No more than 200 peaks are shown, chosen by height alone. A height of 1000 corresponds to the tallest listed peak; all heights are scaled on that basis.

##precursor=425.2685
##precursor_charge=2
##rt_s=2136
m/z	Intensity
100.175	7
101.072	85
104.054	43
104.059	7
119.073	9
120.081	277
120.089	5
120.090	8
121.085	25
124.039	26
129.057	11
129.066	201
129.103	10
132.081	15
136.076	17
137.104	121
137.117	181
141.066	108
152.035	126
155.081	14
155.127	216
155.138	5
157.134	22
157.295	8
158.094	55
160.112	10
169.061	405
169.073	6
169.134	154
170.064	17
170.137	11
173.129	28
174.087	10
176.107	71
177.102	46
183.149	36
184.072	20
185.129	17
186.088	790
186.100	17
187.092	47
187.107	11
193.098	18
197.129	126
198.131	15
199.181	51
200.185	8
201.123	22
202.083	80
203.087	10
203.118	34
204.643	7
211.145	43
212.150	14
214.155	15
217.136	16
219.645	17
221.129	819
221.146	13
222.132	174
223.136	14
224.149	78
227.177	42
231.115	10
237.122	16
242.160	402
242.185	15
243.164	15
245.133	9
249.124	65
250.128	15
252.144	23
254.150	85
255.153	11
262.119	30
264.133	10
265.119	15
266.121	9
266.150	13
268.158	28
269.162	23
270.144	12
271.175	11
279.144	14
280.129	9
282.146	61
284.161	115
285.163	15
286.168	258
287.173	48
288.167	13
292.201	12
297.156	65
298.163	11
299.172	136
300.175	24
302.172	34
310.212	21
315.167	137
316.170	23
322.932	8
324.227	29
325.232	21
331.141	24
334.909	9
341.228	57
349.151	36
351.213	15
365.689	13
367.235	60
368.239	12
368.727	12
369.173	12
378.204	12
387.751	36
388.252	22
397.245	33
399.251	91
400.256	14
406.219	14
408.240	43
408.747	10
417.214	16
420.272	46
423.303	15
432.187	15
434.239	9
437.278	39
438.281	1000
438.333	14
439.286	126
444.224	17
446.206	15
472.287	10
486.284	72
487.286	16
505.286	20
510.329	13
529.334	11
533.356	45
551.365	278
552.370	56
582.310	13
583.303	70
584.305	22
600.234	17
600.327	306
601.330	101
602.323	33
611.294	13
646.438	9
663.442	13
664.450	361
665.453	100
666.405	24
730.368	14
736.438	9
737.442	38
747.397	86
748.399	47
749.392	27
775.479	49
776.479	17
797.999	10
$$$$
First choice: GQLLPVSK(+8), confident, 99%
Explained intensity: 52%
Bonds covered: 6 of 7
From protein: Epiplakin (EPPK1, P58107)
Taxon: Homo sapiens
Neutral mass: 848.522 Da
Residues the ladder does not order: G1-Q2
Annotation: 101.072 -> Q immonium, 137.117 -> y1-H2O, 155.127 -> y1, 158.094 -> a2, 169.061 -> b2-NH3, 169.134 -> PV-CO internal, 170.064 -> b2-NH3 13C, 170.137 -> PV-CO internal 13C, 183.149 -> LP-CO internal, 186.088 -> b2, 187.092 -> b2 13C, 187.107 -> VS internal, 197.129 -> PV internal, 198.131 -> PV internal 13C, 199.181 -> LL-CO internal, 200.185 -> LL-CO internal 13C, 211.145 -> LP internal, 212.150 -> LP internal 13C, 219.645 -> y4^2+, 224.149 -> y2-H2O, 227.177 -> LL internal, 242.160 -> y2, 243.164 -> y2 13C, 266.150 -> PVS-H2O internal, 271.175 -> a3, 282.146 -> b3-NH3, 284.161 -> PVS internal, 285.163 -> PVS internal 13C, 299.172 -> b3, 300.175 -> b3 13C, 310.212 -> LPV internal, 324.227 -> LLP internal, 341.228 -> y3, 387.751 -> y7-H2O^2+, 388.252 -> y7-H2O^2+ 13C, 397.245 -> LPVS internal, 420.272 -> y4-H2O, 438.281 -> y4, 439.286 -> y4 13C, 533.356 -> y5-H2O, 551.365 -> y5, 552.370 -> y5 13C, 646.438 -> y6-H2O, 664.450 -> y6, 665.453 -> y6 13C, 775.479 -> y7-NH3, 776.479 -> y7-NH3 13C

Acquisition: The origin of the sample is Homo sapiens. Conditions of this sample: strain: MKN-74; material: cells; health: stomach cancer; fraction: fraction 7. Protease for the digest: trypsin. Instrument and fragmentation method: Q Exactive, HCD.